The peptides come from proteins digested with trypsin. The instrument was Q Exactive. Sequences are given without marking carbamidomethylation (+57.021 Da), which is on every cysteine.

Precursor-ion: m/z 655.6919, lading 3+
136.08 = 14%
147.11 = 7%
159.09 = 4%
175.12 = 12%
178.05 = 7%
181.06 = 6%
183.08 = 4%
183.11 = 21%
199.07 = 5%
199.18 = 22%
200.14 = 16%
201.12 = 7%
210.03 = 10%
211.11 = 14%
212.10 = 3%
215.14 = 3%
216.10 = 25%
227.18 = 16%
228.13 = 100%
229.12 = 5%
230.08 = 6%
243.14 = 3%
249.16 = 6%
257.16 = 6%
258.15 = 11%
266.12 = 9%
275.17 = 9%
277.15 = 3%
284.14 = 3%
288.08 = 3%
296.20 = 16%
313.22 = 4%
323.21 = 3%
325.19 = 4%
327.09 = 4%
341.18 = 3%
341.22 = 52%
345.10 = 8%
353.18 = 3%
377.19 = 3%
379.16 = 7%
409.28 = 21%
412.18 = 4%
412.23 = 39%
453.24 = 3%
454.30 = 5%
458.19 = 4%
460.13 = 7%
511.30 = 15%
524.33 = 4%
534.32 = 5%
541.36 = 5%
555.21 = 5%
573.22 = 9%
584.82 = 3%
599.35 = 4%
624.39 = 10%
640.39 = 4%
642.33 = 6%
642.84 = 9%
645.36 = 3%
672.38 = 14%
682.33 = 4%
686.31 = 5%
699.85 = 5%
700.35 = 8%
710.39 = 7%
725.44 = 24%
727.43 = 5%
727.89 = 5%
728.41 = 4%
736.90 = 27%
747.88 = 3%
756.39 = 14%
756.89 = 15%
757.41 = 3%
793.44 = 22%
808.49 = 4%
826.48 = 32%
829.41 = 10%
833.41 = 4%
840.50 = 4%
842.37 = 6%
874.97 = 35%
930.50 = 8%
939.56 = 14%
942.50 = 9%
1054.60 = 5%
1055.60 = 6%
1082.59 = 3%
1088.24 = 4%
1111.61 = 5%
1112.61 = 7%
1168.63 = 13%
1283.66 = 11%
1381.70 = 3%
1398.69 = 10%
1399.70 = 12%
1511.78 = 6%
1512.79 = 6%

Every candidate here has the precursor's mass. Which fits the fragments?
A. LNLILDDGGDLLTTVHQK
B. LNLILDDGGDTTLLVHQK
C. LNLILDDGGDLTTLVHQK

C.

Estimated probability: 0.99
Fragment annotation:
- 147.11: y1+
- 199.18: LI-CO internal
- 200.14: a2+
- 201.12: LD-CO internal
- 211.11: b2-NH3+
- 215.14: LT internal
- 227.18: LI internal
- 228.13: b2+
- 229.12: LD internal
- 230.08: DGG internal
- 257.16: y2-H2O+
- 258.15: y2-NH3+
- 266.12: HQ internal
- 275.17: y2+
- 288.08: DDG internal
- 313.22: a3+
- 323.21: b3-H2O+
- 341.22: b3+
- 345.10: DDGG internal
- 412.23: y3+
- 454.30: b4+
- 511.30: y4+
- 584.82: y11++
- 624.39: y5+
- 642.33: y12++
- 642.84: y12++ 13C
- 699.85: y13++
- 700.35: y13++ 13C
- 725.44: y6+
- 747.88: y14-NH3++
- 756.39: y14++
- 756.89: y14++ 13C
- 826.48: y7+
- 939.56: y8+
- 1054.60: y9+
- 1055.60: y9+ 13C
- 1111.61: y10+
- 1168.63: y11+
- 1283.66: y12+
- 1398.69: y13+
- 1399.70: y13+ 13C
- 1511.78: y14+
- 1512.79: y14+ 13C